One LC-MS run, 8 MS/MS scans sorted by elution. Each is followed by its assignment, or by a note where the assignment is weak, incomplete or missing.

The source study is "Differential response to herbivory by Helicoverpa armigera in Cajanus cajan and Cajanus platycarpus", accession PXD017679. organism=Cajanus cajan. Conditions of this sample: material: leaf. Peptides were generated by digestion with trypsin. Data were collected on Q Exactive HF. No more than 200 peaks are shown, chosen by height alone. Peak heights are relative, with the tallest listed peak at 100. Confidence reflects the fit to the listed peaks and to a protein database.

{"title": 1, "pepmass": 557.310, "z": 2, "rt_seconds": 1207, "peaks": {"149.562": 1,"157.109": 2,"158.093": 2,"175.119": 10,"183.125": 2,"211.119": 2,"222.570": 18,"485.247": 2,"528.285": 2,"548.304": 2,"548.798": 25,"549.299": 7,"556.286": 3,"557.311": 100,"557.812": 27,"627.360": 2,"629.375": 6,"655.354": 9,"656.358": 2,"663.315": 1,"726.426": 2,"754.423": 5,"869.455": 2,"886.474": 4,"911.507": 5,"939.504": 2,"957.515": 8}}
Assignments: 175.12 = y1 +R; 629.38 = y6; 886.47 = y8 +QE; 957.52 = y9 +A; 485.25 = b4; 655.35 = b6 +AV; 754.42 = b7 +V; 939.50 = b9 +NA; 157.11 = y1-18; 158.09 = y1-17; 869.46 = y8-17; 211.12 = b2-17; 627.36 = a6; 726.43 = a7; 911.51 = a9; 548.30 = prec-18^2+; 548.80 = prec-17^2+; 557.31 = prec^2+; 549.30 = prec-17^2+ 13C; 557.81 = prec^2+ 13C; 656.36 = b6 13C
Rank 1: RAQEAVVNAR
Conf.: 99%

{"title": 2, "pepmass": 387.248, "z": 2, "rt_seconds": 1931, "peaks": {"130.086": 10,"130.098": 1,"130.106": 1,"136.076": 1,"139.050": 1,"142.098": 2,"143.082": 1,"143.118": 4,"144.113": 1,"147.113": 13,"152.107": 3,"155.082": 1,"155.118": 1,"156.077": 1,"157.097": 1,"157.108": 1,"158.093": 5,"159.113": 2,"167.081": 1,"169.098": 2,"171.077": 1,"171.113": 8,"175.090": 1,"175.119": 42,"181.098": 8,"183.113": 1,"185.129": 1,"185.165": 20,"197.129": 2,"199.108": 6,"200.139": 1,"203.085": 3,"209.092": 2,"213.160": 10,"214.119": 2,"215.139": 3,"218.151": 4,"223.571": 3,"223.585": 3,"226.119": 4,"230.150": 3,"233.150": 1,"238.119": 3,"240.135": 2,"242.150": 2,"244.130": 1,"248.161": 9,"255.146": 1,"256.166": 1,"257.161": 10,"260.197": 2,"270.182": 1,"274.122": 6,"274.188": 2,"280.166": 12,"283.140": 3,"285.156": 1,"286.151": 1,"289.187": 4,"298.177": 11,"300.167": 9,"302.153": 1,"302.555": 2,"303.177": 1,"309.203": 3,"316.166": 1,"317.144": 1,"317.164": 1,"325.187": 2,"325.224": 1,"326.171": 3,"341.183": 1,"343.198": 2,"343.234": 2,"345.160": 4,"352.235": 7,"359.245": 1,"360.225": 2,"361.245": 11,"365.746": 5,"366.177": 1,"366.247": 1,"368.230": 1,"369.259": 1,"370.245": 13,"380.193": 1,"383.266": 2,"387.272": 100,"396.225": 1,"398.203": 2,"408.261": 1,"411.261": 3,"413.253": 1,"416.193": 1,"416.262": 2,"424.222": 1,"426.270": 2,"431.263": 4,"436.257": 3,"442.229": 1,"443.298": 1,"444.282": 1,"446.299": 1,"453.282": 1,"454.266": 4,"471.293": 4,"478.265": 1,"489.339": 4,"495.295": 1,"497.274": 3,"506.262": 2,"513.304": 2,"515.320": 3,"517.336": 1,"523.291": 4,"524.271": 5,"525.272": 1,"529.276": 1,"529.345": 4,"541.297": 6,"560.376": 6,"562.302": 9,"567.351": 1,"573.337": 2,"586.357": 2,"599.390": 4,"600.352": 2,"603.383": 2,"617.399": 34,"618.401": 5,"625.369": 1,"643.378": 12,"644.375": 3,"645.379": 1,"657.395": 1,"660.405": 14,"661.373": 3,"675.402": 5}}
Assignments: 147.11 = y1 +K; 248.16 = y2 +T; 361.25 = y3 +L; 489.34 = y4 +K; 560.38 = y5 +A; 617.40 = y6 +G; 309.20 = y6^2+; 157.10 = b1 +[Carbamyl]-L; 214.12 = b2 +G; 285.16 = b3 +A; 413.25 = b4 +K; 130.09 = y1-17; 230.15 = y2-18; 343.23 = y3-18; 599.39 = y6-18; 396.23 = b4-17; 257.16 = a3; 370.25 = int. GAKL; 618.40 = y6 13C
Rank 1: [Carbamyl]-LGAKLTK
Conf.: 80%
Not ruled out: LGAK[Carbamyl]LTK (prob. 5%)
The doubt is over which residue is modified.

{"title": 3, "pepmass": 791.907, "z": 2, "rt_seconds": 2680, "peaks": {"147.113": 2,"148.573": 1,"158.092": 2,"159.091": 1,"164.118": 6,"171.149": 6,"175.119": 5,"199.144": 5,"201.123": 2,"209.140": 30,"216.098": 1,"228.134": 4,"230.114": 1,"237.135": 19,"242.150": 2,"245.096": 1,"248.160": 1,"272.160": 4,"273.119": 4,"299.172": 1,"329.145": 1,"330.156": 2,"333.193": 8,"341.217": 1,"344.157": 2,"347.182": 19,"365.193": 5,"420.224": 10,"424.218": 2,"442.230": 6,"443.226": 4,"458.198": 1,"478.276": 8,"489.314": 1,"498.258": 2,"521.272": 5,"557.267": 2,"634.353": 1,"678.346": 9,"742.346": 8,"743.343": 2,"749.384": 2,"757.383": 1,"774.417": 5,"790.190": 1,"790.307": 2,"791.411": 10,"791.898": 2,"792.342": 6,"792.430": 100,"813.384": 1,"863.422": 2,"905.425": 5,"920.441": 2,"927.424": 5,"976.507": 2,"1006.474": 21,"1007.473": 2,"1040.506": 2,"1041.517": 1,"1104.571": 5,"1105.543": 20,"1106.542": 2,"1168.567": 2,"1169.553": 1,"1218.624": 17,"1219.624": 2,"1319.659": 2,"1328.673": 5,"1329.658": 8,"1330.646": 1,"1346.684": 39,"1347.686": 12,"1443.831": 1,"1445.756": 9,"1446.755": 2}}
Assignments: 147.11 = y1 +K; 248.16 = y2 +T; 498.26 = y4 +YS; 742.35 = y6 +PM[Oxidation]; 813.38 = y7 +A; 927.42 = y8 +N; 1040.51 = y9 +I; 1168.57 = y11 +GA; 199.14 = b2 +VV; 678.35 = y6-64; 749.38 = y7-64; 863.42 = y8-64; 976.51 = y9-64; 1104.57 = y11-64; 1319.66 = y13-64; 171.15 = a2; 743.34 = y6 13C; 1041.52 = y9 13C
Rank 1: VVSQGAINAPM[Oxidation]YSTK isolated at M+1
Conf.: 80%

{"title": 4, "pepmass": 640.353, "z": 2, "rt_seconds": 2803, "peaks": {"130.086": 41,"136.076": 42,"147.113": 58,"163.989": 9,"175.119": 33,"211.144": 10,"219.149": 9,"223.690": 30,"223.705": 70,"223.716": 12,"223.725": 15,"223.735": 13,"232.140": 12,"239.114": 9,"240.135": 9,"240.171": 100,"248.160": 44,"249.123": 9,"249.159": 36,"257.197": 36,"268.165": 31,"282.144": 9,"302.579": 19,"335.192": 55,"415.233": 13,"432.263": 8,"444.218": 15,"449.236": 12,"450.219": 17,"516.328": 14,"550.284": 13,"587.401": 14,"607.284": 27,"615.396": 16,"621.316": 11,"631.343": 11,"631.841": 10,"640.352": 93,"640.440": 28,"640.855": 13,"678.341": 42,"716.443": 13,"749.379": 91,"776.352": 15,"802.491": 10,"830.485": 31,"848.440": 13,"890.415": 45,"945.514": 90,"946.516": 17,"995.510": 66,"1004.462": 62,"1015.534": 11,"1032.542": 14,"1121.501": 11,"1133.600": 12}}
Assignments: 147.11 = y1 +K; 248.16 = y2 +T; 335.19 = y3 +S; 450.22 = y4 +N[Deamidated]; 516.33 = b4; 615.40 = b5 +V; 716.44 = b6 +T; 830.49 = b7 +N; 945.51 = b8 +N[Deamidated]; 1032.54 = b9 +S; 1133.60 = b10 +T; 130.09 = y1-17; 587.40 = a5; 802.49 = a7; 631.34 = prec-18^2+; 640.35 = prec^2+; 631.84 = prec-18^2+ 13C; 640.86 = prec^2+ 13C; 946.52 = b8 13C
Rank 1: RLVFVTNN[Deamidated]STK
Conf.: 99%

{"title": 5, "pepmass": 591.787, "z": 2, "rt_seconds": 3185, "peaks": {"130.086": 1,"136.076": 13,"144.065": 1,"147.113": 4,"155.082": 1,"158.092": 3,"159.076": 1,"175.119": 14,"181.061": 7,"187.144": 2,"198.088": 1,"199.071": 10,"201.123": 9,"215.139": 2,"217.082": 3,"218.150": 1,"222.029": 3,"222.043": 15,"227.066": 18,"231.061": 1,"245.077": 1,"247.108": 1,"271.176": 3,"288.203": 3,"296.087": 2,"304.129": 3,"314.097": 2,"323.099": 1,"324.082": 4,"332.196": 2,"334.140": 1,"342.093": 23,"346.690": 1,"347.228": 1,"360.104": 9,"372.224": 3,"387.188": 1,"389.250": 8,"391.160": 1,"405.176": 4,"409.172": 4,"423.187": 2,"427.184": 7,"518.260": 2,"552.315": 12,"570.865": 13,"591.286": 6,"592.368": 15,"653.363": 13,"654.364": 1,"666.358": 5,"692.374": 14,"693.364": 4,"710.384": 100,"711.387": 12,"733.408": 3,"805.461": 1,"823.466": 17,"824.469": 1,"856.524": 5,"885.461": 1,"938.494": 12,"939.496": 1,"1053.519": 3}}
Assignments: 175.12 = y1 +R; 288.20 = y2 +I; 389.25 = y3 +T; 552.32 = y4 +Y; 653.36 = y5 +T; 710.38 = y6 +G; 823.47 = y7 +I; 938.49 = y8 +D; 1053.52 = y9 +D; 245.08 = b2 +ED; 360.10 = b3 +D; 158.09 = y1-17; 271.18 = y2-17; 372.22 = y3-17; 692.37 = y6-18; 346.69 = y6-18^2+; 805.46 = y7-18; 518.26 = y9-18^2+; 227.07 = b2-18; 342.09 = b3-18; 217.08 = a2; 159.08 = int. GT; 187.14 = int. TI-28; 215.14 = int. TI; 231.06 = int. DD; 387.19 = int. DIGT; 423.19 = int. GTYT; 136.08 = Imm-Y; 654.36 = y5 13C; 711.39 = y6 13C; 824.47 = y7 13C; 939.50 = y8 13C
Rank 1: EDDIGTYTIR
Conf.: 99%

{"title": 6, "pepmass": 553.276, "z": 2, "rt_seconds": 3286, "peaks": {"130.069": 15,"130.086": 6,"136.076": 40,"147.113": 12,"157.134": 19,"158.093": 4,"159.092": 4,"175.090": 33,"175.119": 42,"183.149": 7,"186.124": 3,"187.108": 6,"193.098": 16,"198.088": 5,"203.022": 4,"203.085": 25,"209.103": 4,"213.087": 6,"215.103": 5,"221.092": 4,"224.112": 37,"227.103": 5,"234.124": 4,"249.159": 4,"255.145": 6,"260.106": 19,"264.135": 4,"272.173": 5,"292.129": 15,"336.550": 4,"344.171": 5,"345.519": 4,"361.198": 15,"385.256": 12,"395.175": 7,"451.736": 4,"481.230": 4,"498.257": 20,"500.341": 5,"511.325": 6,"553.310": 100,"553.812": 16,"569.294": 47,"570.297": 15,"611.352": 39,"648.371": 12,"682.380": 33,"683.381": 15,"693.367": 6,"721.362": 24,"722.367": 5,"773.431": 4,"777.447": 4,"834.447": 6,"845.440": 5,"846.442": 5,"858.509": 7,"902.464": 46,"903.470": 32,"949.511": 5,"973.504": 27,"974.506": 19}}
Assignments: 175.12 = y1 +R; 361.20 = y2 +W; 498.26 = y3 +H; 569.29 = y4 +A; 682.38 = y5 +L; 845.44 = y6 +Y; 902.46 = y7 +G; 451.74 = y7^2+; 973.50 = y8 +A; 203.09 = b2 +MA; 260.11 = b3 +G; 158.09 = y1-17; 344.17 = y2-17; 481.23 = y3-17; 175.09 = a2; 193.10 = int. GY-28; 209.10 = int. AH; 221.09 = int. GY; 292.13 = int. AGY; 136.08 = Imm-Y; 159.09 = Imm-W; 570.30 = y4 13C; 683.38 = y5 13C; 846.44 = y6 13C; 903.47 = y7 13C; 974.51 = y8 13C
Rank 1: MAGYLAHWR isolated at M+1
Conf.: 99%

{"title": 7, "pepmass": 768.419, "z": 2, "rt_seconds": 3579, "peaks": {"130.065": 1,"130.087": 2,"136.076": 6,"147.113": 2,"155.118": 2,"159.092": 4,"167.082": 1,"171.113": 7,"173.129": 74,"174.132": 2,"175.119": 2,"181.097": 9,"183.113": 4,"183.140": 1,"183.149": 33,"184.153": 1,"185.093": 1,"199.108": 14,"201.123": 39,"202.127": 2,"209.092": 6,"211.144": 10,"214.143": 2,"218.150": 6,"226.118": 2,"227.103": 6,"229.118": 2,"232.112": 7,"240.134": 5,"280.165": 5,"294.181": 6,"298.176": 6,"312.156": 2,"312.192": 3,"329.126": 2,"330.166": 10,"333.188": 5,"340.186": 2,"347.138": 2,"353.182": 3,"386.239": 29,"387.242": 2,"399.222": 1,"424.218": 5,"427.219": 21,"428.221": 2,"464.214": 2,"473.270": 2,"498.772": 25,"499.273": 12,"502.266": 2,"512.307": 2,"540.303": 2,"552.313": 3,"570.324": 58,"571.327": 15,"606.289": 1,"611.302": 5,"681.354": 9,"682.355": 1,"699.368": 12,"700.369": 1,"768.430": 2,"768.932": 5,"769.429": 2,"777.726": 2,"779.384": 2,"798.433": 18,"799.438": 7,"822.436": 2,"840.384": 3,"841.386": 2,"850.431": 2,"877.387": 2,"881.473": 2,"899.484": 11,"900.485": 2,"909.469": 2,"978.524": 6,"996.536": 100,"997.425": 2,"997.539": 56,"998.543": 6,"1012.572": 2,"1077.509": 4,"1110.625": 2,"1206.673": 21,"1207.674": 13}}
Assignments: nothing assigned
Rank 1: no confident match

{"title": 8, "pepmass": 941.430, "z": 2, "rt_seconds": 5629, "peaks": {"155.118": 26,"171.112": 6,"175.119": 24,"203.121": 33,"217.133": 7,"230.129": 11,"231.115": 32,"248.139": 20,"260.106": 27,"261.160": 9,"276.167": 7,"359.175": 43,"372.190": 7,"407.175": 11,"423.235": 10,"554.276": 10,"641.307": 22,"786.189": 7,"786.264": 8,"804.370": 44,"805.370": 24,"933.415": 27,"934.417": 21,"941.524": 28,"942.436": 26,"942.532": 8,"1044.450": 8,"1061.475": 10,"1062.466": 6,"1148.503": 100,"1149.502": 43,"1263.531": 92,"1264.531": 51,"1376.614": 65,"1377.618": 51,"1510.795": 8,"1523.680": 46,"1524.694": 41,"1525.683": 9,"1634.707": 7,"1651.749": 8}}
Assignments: 175.12 = y1 +R; 276.17 = y2 +T; 423.24 = y3 +F; 554.28 = y4 +M; 641.31 = y5 +S; 804.37 = y6 +Y; 933.42 = y7 +E; 1061.48 = y8 +Q; 1148.50 = y9 +S; 1263.53 = y10 +D; 1376.61 = y11 +L; 1523.68 = y12 +F; 1651.75 = y13 +Q; 231.12 = b2 +VM; 359.18 = b3 +Q; 1044.45 = y8-17; 1634.71 = y13-17; 203.12 = a2; 260.11 = int. MQ; 261.16 = int. FL; 407.18 = int. MQF; 805.37 = y6 13C; 934.42 = y7 13C; 1149.50 = y9 13C; 1264.53 = y10 13C; 1377.62 = y11 13C; 1524.69 = y12 13C
Rank 1: VMQFLDSQEYSMFTR
Conf.: 99%